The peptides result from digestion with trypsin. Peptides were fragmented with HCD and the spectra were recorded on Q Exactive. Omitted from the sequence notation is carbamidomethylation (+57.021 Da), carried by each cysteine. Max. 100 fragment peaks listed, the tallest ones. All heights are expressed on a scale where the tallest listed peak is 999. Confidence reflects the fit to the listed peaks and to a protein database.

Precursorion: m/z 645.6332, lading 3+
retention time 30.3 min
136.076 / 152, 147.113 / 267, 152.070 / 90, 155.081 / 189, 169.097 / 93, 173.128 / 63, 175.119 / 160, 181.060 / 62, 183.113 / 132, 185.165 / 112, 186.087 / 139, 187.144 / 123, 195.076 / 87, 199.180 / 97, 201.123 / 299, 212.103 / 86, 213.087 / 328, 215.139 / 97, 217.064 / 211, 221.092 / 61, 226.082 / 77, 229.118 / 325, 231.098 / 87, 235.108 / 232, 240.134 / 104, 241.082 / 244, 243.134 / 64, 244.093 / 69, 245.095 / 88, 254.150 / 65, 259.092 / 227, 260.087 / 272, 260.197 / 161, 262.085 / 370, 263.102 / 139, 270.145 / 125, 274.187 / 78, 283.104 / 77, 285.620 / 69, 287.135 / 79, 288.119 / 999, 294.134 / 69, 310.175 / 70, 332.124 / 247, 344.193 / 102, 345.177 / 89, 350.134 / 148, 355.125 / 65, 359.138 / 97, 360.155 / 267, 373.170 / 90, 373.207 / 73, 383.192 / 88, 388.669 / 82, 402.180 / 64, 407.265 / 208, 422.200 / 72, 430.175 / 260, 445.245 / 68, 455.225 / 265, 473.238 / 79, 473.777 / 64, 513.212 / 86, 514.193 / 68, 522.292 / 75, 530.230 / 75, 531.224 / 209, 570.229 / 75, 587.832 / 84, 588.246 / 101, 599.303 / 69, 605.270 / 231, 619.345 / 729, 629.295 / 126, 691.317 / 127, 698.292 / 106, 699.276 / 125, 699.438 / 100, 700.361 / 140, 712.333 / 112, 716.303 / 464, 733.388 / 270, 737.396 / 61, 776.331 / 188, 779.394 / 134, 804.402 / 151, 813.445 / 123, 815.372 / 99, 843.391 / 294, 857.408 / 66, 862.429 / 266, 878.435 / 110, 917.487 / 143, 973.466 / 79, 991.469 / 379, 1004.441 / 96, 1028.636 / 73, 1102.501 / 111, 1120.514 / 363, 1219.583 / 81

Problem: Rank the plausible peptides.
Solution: M(ox)NPATGQVEEENPDFLK
Confidence: 0.99

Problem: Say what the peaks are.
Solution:
mz,ion
147.113,y1
260.197,y2
262.085,b2
270.145,int PAT
287.135,int TGQ
310.175,y5++
359.138,b3
360.155,int PDF
402.180,a4
407.265,y3
430.175,b4
455.225,int PATGQ
473.238,int PDFL
513.212,b5-H2O
514.193,b5-NH3
522.292,y4
531.224,b5
570.229,b6-H2O
588.246,b6
619.345,y5
698.292,b7-H2O
699.276,b7-NH3
716.303,b7
733.388,y6
815.372,b8
862.429,y7
973.466,y8-H2O
991.469,y8
1102.501,y9-H2O
1120.514,y9
1219.583,y10

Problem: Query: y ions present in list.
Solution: y1, y2, y3, y4, y5, y6, y7, y8, y9 and y10.

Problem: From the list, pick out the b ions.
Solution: b2, b3, b4, b5, b6, b7 and b8.